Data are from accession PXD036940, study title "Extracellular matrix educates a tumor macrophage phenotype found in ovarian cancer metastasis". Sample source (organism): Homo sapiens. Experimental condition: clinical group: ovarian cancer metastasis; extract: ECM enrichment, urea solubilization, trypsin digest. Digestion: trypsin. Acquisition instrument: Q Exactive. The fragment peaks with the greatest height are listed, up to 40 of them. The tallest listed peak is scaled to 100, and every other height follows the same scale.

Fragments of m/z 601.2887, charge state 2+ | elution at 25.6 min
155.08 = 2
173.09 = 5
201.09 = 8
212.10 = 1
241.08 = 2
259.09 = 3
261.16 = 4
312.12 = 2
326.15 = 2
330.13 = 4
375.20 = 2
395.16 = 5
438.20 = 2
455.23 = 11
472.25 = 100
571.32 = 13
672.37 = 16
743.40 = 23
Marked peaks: 261.16 (y2 +NK), 375.20 (y3 +N), 472.25 (y4 +P), 571.32 (y5 +V), 672.37 (y6 +T), 743.40 (y7 +A), 201.09 (b2 +AE), 330.13 (b3 +E), 455.23 (y4-NH3), 312.12 (b3-H2O), 173.09 (a2), 212.10 (internal-PN), 241.08 (internal-EE-H2O), 259.09 (internal-EE), 326.15 (internal-PNN)
ID: AEEEATVPNNK, 99%
Modifications: none; Monoisotopic mass: 1200.5622 Da; Matched intensity: 95%; Cleavages seen: 8 of 10; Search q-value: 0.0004; Protein match: L-lactate dehydrogenase B chain (LDHB, P07195); Species: Homo sapiens; Measured neutral mass: 1200.563 Da; Cleavage: one end was not made by the enzyme